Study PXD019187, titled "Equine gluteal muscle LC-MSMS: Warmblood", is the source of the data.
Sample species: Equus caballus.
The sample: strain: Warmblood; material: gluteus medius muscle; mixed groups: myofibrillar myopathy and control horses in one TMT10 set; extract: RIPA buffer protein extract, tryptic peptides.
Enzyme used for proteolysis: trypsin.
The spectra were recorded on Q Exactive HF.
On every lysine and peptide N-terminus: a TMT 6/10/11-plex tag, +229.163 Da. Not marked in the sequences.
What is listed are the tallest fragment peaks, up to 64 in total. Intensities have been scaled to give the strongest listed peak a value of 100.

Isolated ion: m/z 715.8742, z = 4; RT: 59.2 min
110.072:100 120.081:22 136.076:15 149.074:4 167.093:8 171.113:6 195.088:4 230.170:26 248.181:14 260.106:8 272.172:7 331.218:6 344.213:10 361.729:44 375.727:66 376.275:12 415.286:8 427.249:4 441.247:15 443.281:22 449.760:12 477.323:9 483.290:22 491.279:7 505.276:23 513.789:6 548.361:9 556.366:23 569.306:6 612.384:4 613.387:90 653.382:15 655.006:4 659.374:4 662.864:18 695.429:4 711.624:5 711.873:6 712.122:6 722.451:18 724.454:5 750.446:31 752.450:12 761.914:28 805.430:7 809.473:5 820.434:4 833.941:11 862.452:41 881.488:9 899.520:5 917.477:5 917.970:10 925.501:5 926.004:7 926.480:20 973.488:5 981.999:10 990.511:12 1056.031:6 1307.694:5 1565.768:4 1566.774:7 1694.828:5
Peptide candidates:
#1 NVLGHMQQGGSPTPFDRNFATK, secure, 99%
Mods: only the fixed ones
Calculated monoisotopic mass: 2859.4856 Da
Cleavages seen: 18 of 21
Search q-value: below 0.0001
Neutral mass: 2859.468 Da
Order not shown by the fragments: P12-T13, P14-D16
What each peak is:
110.072  imm. H
120.081  imm. F
167.093  int GH-CO
171.113  int LG
195.088  int GH
230.170  whole tag
260.106  int MQ
344.213  b1
375.727  b5++
376.275  y1
415.286  a2
441.247  b6++
443.281  b2
477.323  y2
483.290  y6++
505.276  b7++
548.361  y3
556.366  b3
569.306  b8++
613.387  b4
662.864  y9++
695.429  y4
711.624  prec-NH3++++
711.873  prec-NH3++++ isotope
712.122  prec-NH3++++ 2nd isotope
722.451  a5
750.446  b5
761.914  y11++
805.430  y12++
809.473  y5
833.941  y13++
862.452  y14++
881.488  b6
917.477  y15-H2O++
917.970  y15-NH3++
926.480  y15++
981.999  y16-NH3++
990.511  y16++
1056.031  y17++
1307.694  y9-NH3